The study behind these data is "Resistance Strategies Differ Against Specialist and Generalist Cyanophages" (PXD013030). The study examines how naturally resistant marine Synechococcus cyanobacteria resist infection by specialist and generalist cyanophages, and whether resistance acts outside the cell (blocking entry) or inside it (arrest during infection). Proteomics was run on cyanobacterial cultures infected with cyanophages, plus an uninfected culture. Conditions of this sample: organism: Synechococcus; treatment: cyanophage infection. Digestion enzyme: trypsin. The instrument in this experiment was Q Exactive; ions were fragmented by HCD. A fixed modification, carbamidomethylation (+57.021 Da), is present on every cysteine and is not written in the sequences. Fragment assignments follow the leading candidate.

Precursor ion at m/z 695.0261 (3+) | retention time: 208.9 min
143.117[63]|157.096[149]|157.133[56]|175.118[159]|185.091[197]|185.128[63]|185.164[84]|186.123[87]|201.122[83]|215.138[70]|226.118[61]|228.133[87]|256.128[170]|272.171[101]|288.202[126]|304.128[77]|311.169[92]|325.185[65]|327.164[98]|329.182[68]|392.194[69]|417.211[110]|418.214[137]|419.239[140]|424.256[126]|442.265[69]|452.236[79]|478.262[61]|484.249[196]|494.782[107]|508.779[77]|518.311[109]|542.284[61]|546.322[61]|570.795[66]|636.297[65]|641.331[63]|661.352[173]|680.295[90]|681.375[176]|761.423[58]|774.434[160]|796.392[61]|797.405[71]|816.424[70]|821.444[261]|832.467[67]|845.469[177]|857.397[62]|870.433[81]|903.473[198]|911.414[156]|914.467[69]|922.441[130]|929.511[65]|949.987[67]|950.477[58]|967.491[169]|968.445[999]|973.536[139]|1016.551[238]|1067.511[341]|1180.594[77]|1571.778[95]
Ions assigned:
- 157.096: a_2
- 175.118: y_1
- 185.091: b_2
- 186.123: internal-GK
- 228.133: a_3
- 256.128: b_3
- 272.171: y_2
- 327.164: b_4
- 392.194: internal-PFF
- 419.239: y_3
- 452.236: b_9^2
- 508.779: b_10^2
- 518.311: y_4
- 681.375: y_5
- 796.392: y_6
- 870.433: y_15-NH3^2
- 903.473: b_9
- 911.414: y_7
- 914.467: y_16^2
- 949.987: y_17^2
- 968.445: y_8
- 1016.551: b_10
- 1067.511: y_9
- 1180.594: y_10
- 1571.778: y_13
Likeliest peptide: SPAAGKPFFLVGS[Formyl]DYVFPR, probability 0.90
Share of listed intensity explained: 52%
Cleavages seen: 14 of 18
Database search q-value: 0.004